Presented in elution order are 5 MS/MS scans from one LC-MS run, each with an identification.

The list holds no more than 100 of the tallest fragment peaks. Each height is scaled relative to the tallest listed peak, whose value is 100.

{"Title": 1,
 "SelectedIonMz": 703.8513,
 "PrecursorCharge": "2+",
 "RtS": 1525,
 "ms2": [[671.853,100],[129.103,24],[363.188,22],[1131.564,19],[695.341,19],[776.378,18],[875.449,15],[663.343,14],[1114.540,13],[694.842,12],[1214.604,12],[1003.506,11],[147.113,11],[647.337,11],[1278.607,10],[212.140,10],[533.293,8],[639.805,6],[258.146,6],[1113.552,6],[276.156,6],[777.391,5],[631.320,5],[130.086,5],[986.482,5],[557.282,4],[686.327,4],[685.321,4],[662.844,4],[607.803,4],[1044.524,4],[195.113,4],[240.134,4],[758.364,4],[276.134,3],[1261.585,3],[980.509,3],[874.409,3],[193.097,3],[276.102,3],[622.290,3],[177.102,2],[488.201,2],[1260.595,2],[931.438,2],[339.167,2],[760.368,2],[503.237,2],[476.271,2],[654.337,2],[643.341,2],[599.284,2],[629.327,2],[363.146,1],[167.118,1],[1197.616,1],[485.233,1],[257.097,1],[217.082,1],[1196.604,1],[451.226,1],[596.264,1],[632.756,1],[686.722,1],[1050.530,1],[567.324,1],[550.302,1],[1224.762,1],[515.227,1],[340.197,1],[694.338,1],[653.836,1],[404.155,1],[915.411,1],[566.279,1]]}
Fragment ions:
m/z 129.103: y(1)-18
m/z 130.086: y(1)-17
m/z 147.113: y(1)
m/z 212.140: b(2)-64
m/z 217.082: int. SE
m/z 258.146: y(2)-18
m/z 276.102: int. M[Oxidation]Q
m/z 276.134: b(2)
m/z 276.156: y(2)
m/z 340.197: b(3)-64
m/z 363.188: y(3)
m/z 476.271: y(4)
m/z 485.233: int. QQVE
m/z 515.227: b(4)-17
m/z 533.293: y(5)
m/z 566.279: b(10)^2
m/z 567.324: b(5)-64
m/z 607.803: y(11)-64^2
m/z 622.290: b(11)-17^2
m/z 629.327: y(6)-18
m/z 631.320: b(5)
m/z 639.805: y(11)^2
m/z 647.337: y(6)
m/z 671.853: parent-64^2
m/z 694.842: parent-18^2
m/z 695.341: parent-17^2
m/z 758.364: y(7)-18
m/z 760.368: b(6)
m/z 776.378: y(7)
m/z 874.409: b(7)
m/z 875.449: y(8)
m/z 931.438: b(8)
m/z 986.482: y(9)-17
m/z 1003.506: y(9)
m/z 1044.524: b(9)
m/z 1113.552: b(10)-18
m/z 1131.564: b(10)
m/z 1214.604: y(11)-64
m/z 1260.595: b(11)
m/z 1261.585: y(11)-17
m/z 1278.607: y(11)
Candidate peptides:
* KM[Oxidation]QQVENGLSEK - secure, 99%
Formula: C57H99N17O22S; Mass error: +0.7 ppm

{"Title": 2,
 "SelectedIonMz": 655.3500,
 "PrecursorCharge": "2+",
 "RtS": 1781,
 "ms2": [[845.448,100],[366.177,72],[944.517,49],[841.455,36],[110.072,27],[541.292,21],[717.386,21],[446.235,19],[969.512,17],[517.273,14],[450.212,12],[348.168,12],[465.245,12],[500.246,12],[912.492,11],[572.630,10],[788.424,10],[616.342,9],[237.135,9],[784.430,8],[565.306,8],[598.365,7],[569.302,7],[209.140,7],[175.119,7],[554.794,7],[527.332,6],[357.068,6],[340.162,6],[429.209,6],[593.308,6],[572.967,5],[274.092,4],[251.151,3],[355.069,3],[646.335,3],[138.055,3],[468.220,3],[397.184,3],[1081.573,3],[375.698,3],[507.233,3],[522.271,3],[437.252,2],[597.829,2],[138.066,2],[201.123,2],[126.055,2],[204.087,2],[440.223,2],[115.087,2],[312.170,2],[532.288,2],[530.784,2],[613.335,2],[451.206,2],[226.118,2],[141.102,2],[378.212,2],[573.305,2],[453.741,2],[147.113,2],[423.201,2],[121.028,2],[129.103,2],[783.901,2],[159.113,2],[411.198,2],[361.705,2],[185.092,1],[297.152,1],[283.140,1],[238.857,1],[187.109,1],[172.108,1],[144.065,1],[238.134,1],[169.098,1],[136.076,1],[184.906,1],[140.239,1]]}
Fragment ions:
m/z 110.072: H immonium
m/z 141.102: int. AP-28
m/z 169.098: int. AP
m/z 175.119: y(1)
m/z 185.092: int. PS
m/z 201.123: a(2)
m/z 209.140: int. HV-28
m/z 237.135: int. HV
m/z 251.151: int. LH
m/z 297.152: b(6)^2
m/z 348.168: b(3)-18
m/z 366.177: b(3)
m/z 429.209: y(4)-17
m/z 437.252: a(4)
m/z 446.235: y(4)
m/z 465.245: b(4)
m/z 500.246: y(5)-17
m/z 517.273: y(5)
m/z 522.271: b(5)
m/z 532.288: y(11)-18^2
m/z 541.292: y(11)^2
m/z 565.306: a(6)
m/z 593.308: b(6)
m/z 597.829: y(12)^2
m/z 616.342: y(6)
m/z 646.335: parent-18^2
m/z 717.386: y(7)
m/z 788.424: y(8)
m/z 845.448: y(9)
m/z 944.517: y(10)
m/z 1081.573: y(11)
Candidate peptides:
* DLHVGATVAPSSR - secure, 99%
Formula: C55H92N18O19; Mass error: +5.2 ppm

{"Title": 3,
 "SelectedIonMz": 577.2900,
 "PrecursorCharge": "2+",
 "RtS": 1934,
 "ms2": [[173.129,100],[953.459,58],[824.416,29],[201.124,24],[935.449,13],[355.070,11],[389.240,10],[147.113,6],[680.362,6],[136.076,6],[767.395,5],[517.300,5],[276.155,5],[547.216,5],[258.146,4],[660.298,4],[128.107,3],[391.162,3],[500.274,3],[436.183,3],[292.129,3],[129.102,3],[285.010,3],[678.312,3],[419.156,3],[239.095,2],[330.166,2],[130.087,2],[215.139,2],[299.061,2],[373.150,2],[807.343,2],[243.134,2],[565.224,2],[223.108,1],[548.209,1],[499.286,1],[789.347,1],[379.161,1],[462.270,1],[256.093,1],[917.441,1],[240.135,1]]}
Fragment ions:
m/z 129.102: y(1)-18
m/z 130.087: y(1)-17
m/z 136.076: Y immonium
m/z 147.113: y(1)
m/z 173.129: a(2)
m/z 201.124: b(2)
m/z 215.139: int. IE-28
m/z 243.134: int. IE
m/z 258.146: y(2)-18
m/z 276.155: y(2)
m/z 292.129: int. YQ
m/z 330.166: b(3)
m/z 379.161: int. SYQ
m/z 389.240: y(3)
m/z 436.183: int. GSYQ
m/z 499.286: y(4)-18
m/z 500.274: y(4)-17
m/z 517.300: y(4)
m/z 680.362: y(5)
m/z 767.395: y(6)
m/z 824.416: y(7)
m/z 935.449: y(8)-18
m/z 953.459: y(8)
Candidate peptides:
* SIEGSYQLEK - secure, 99%
Formula: C50H80N12O19; Mass error: -0.7 ppm

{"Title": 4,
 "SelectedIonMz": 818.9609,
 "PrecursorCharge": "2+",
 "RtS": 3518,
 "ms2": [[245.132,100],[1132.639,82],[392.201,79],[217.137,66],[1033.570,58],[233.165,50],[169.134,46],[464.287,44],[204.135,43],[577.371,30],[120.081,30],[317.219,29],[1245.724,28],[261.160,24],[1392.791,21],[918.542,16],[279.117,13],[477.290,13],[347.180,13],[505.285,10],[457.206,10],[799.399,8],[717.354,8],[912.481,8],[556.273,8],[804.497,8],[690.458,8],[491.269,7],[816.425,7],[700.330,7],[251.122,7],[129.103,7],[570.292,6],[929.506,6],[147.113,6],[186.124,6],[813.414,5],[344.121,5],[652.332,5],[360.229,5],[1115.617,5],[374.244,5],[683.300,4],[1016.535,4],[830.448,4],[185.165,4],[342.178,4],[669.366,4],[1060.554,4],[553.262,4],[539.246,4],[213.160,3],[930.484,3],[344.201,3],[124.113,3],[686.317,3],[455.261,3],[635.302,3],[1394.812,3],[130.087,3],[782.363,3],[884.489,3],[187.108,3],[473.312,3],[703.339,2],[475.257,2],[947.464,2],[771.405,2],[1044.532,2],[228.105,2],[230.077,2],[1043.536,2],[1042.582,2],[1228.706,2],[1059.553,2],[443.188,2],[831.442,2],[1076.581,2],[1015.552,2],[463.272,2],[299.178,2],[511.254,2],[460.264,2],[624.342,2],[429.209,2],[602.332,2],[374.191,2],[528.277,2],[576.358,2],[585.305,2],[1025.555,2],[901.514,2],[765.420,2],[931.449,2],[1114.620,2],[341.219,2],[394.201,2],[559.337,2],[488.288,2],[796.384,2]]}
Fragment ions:
m/z 120.081: F immonium
m/z 129.103: y(1)-18
m/z 130.087: y(1)-17
m/z 147.113: y(1)
m/z 185.165: int. IV-28
m/z 186.124: y(2)-18
m/z 187.108: y(2)-17
m/z 204.135: y(2)
m/z 213.160: int. IV
m/z 217.137: a(2)
m/z 230.077: int. DN
m/z 233.165: int. FI-28
m/z 245.132: b(2)
m/z 251.122: int. MF-28
m/z 261.160: int. FI
m/z 279.117: int. MF
m/z 317.219: y(3)
m/z 341.219: int. NIL
m/z 342.178: int. NNI
m/z 344.121: int. DNN
m/z 360.229: int. FIV
m/z 374.191: b(3)-18
m/z 374.244: int. ILF
m/z 392.201: b(3)
m/z 443.188: int. VDNN
m/z 455.261: int. NNIL
m/z 457.206: int. DNNI
m/z 464.287: y(4)
m/z 475.257: int. FIVD
m/z 477.290: a(4)
m/z 488.288: int. NILF
m/z 491.269: int. MFIV
m/z 505.285: b(4)
m/z 577.371: y(5)
m/z 690.458: y(6)
m/z 804.497: y(7)
m/z 901.514: y(8)-17
m/z 918.542: y(8)
m/z 947.464: b(8)
m/z 1015.552: y(9)-18
m/z 1016.535: y(9)-17
m/z 1033.570: y(9)
m/z 1060.554: b(9)
m/z 1114.620: y(10)-18
m/z 1115.617: y(10)-17
m/z 1132.639: y(10)
m/z 1228.706: y(11)-17
m/z 1245.724: y(11)
m/z 1392.791: y(12)
Candidate peptides:
* LMFIVDNNILFLGK - secure, 99%
Formula: C78H125N17O19S; Mass error: +0.9 ppm

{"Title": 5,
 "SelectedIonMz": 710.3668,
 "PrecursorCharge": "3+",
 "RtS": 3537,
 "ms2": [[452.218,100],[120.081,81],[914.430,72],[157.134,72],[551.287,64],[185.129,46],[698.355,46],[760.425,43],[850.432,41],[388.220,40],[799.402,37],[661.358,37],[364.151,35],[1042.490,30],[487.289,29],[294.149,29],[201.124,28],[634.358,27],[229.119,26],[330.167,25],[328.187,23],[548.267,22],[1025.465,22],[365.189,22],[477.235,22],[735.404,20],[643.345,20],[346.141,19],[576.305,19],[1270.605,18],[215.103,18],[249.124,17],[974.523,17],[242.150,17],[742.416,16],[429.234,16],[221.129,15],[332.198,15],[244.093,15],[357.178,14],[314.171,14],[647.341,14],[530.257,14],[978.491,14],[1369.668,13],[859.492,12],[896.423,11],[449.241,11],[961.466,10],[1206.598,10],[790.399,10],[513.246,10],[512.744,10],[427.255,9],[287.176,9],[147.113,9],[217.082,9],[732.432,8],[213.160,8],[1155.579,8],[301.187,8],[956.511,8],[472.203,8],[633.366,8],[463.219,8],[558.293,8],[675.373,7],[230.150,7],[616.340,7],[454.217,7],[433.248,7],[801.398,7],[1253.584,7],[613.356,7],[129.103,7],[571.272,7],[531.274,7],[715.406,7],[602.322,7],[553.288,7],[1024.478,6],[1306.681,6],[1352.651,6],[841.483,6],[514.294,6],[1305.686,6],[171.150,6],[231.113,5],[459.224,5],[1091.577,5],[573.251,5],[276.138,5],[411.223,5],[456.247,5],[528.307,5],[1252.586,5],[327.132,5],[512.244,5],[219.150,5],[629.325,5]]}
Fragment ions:
m/z 120.081: F immonium
m/z 129.103: y(1)-18
m/z 147.113: y(1)
m/z 157.134: a(2)
m/z 185.129: b(2)
m/z 201.124: int. DL-28
m/z 213.160: int. LV
m/z 215.103: int. VD
m/z 217.082: int. TD
m/z 221.129: int. FT-28
m/z 229.119: int. DL
m/z 230.150: y(2)-64
m/z 231.113: int. FT-18
m/z 242.150: int. LQ
m/z 244.093: int. QD
m/z 249.124: int. FT
m/z 276.138: y(2)-18
m/z 294.149: y(2)
m/z 301.187: y(3)-64
m/z 314.171: int. VVD
m/z 328.187: int. DLV
m/z 330.167: int. TDL
m/z 332.198: b(3)
m/z 346.141: int. FTD-18
m/z 357.178: int. DLQ
m/z 364.151: int. FTD
m/z 365.189: y(3)
m/z 388.220: y(4)-64
m/z 427.255: int. DLVV
m/z 429.234: int. TDLV
m/z 433.248: b(4)
m/z 452.218: y(4)
m/z 456.247: int. VDLQ
m/z 463.219: int. DTFV
m/z 472.203: int. DLQD
m/z 477.235: int. LFTD
m/z 487.289: y(5)-64
m/z 512.744: y(9)-18^2
m/z 513.246: y(9)-18^2 isotope
m/z 530.257: b(5)-18
m/z 551.287: y(5)
m/z 633.366: a(6)
m/z 634.358: y(6)-64
m/z 643.345: b(6)-18
m/z 661.358: b(6)
m/z 698.355: y(6)
m/z 732.432: a(7)
m/z 735.404: y(7)-64
m/z 742.416: b(7)-18
m/z 760.425: b(7)
m/z 799.402: y(7)
m/z 841.483: b(8)-18
m/z 850.432: y(8)-64
m/z 859.492: b(8)
m/z 896.423: y(8)-18
m/z 914.430: y(8)
m/z 956.511: b(9)-18
m/z 974.523: b(9)
m/z 978.491: y(9)-64
m/z 1024.478: y(9)-18
m/z 1025.465: y(9)-17
m/z 1042.490: y(9)
m/z 1091.577: y(10)-64
m/z 1155.579: y(10)
m/z 1206.598: y(11)-64
m/z 1252.586: y(11)-18
m/z 1253.584: y(11)-17
m/z 1270.605: y(11)
m/z 1352.651: y(12)-17
m/z 1369.668: y(12)
Candidate peptides:
* ALFTDLVVDLQDTFVSAM[Oxidation]K - secure, 99%
Formula: C96H153N21O31S; Mass error: +1.1 ppm

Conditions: This sample is of Homo sapiens origin. Method used for fragmentation: HCD.